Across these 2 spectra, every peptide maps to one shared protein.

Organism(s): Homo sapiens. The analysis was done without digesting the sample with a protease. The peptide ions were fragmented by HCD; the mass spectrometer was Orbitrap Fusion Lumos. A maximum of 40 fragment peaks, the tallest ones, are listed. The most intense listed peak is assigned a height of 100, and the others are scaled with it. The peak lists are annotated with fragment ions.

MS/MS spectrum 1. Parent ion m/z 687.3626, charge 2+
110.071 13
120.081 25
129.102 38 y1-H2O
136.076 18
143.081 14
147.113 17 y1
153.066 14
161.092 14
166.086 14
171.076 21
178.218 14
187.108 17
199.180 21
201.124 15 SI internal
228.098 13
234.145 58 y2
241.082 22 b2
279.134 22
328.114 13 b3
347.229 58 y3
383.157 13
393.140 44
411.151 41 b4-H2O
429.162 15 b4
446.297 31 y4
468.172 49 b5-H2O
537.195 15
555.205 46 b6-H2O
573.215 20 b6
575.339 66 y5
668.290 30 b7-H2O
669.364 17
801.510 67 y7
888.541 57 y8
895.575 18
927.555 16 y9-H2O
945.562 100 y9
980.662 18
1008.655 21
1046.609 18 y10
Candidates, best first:
1. [Gln->pyro-Glu]-QESTGSIIEVLSK, firm, 99%

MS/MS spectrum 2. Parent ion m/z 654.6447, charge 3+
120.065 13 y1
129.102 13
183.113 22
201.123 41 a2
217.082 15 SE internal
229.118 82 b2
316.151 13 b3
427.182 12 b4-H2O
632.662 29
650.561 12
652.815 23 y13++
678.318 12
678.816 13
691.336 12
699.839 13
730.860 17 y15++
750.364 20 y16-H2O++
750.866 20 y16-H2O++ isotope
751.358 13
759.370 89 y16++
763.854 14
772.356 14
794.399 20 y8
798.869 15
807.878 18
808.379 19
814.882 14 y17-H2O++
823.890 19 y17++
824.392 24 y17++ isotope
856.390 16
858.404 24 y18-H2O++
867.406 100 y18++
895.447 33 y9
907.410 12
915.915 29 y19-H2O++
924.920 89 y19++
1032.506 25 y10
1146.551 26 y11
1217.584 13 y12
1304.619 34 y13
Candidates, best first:
1. IDSEGGVSANHTSRATSTAT, firm, 99%

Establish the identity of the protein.
Peroxisomal multifunctional enzyme type 2 (HSD17B4, P51659).

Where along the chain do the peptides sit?
QESTGSIIEVLSK (289-301), IDSEGGVSANHTSRATSTAT (302-321).

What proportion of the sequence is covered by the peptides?
Coverage by residue: 33 of 736 (4%).